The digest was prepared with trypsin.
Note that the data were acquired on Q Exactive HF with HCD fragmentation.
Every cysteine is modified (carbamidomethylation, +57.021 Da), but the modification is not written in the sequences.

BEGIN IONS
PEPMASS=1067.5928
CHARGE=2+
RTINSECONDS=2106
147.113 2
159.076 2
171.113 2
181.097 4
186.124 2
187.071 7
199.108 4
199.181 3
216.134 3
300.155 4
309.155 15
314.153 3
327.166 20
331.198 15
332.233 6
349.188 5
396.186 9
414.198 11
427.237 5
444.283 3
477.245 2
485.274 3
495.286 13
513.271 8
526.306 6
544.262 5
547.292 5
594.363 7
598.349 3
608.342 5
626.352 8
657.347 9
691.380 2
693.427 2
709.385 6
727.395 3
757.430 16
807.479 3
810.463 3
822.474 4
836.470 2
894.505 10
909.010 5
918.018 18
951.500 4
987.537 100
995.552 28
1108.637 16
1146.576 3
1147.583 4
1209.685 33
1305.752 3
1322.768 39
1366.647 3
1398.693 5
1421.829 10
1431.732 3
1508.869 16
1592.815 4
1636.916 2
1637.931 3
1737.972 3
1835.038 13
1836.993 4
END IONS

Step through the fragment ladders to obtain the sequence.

Precursor: m/z 1067.5928; charge: 2+; neutral mass: 2133.171 Da.

With water plus a proton (19.018) as the starting point, the y ladder from the C-terminus reads:
y1 147.113: +128.095 = K
y3 332.233: +185.120 = possibly G + K
y4 495.286: +163.053 = Y
y5 594.363: +99.077 = V
y6 693.427: +99.064 = V
y7 807.479: +114.052 = N
y8 894.505: +87.026 = S
y9 995.552: +101.047 = T
y10 1108.637: +113.085 = L/I
y11 1209.685: +101.048 = T
y12 1322.768: +113.083 = L/I
y13 1421.829: +99.061 = V
y14 1508.869: +87.040 = S
y15 1636.916: +128.047 = Q
y16 1737.972: +101.056 = T
y17 1835.038: +97.066 = P
Delta (MH+ - last y): 299.14 = an unread stretch

With a proton (1.007) as the starting point, the b ladder from the N-terminus reads:
b ion 187.071: +186.064 = possibly W, or A + D, or E + G
b ion 300.155: +113.084 = L/I

Combined: (186.064 Da)LPTQSVLTLTSNVVY(185.120 Da)K. These steps give only the mass of each gap. Leu and Ile weigh the same, so both are written L.

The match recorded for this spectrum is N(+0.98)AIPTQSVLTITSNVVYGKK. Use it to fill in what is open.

N(+0.98)A weighs 186.064, for the gap of 186.064.
GK weighs 185.116, for the gap of 185.120.
The whole peptide comes to 2133.168 Da, against 2133.171 measured.

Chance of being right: 95%
What each peak is: {"y1": 147.113, "a2": 159.076, "int(PT-CO)": 171.113, "int(PT-H2O)": 181.097, "int(GK)": 186.124, "b2": 187.071, "int(PT)": 199.108, "b3": 300.155, "int(PTQ-H2O)": 309.155, "int(PTQ)": 327.166, "y3": 332.233, "int(YGK)": 349.188, "int(PTQS)": 414.198, "y4": 495.286, "int(PTQSV)": 513.271, "y5": 594.363, "int(PTQSVL)": 626.352, "y6": 693.427, "y7": 807.479, "y15-NH3++": 810.463, "y8": 894.505, "y17-H2O++": 909.010, "y17++": 918.018, "y9": 995.552, "y10": 1108.637, "y11": 1209.685, "y12-NH3": 1305.752, "y12": 1322.768, "y13": 1421.829, "y14": 1508.869, "y15": 1636.916, "y15 isotope": 1637.931, "y16": 1737.972, "y17": 1835.038}